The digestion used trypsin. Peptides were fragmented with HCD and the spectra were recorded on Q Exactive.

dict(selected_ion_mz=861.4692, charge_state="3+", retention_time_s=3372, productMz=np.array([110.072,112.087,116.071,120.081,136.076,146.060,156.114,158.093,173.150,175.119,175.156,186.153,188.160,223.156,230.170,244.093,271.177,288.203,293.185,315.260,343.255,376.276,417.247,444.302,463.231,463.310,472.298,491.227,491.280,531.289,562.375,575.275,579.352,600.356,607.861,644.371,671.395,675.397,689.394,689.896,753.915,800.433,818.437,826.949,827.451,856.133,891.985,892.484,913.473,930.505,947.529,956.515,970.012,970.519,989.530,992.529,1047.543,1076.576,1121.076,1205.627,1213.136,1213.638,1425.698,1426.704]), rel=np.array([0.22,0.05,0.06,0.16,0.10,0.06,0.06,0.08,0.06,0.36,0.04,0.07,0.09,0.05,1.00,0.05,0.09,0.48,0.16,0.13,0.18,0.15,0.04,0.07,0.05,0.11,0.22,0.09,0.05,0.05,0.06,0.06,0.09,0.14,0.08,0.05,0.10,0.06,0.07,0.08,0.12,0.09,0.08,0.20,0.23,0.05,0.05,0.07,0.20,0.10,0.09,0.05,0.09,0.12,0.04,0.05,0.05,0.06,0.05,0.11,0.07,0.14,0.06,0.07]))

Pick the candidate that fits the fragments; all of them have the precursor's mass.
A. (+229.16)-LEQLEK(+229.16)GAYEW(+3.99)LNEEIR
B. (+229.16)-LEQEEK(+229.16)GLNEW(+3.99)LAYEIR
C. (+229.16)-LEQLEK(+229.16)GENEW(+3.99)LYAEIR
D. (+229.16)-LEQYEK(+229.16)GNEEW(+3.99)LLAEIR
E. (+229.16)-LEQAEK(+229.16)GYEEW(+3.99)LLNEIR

E
b and y ion matches: 6 for A, 6 for B, 6 for C, 6 for D and 23 for E.

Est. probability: 0.90
Fragment matches: imm. R-NH3 at 112.087; imm. Y at 136.076; y1-NH3 at 158.093; y1 at 175.119; cleaved tag at 230.170; internal NE at 244.093; y2-NH3 at 271.177; y2 at 288.203; a1 at 315.260; b1 at 343.255; y3 at 417.247; a2 at 444.302; b2 at 472.298; y4 at 531.289; b6 2+ at 579.352; b3 at 600.356; b7 2+ at 607.861; y5 at 644.371; b4 at 671.395; b8 2+ at 689.394; b8 2+ M+1 at 689.896; b9 2+ at 753.915; b5 at 800.433; b10 2+ at 818.437; y12 2+ at 891.985; y12 2+ M+1 at 892.484; b11 2+ at 913.473; y7-NH3 at 930.505; y7 at 947.529; y13 2+ at 956.515; b12 2+ at 970.012; b12 2+ M+1 at 970.519; y15-NH3 2+ at 1047.543; y8 at 1076.576; y9 at 1205.627; y11 at 1425.698; y11 M+1 at 1426.704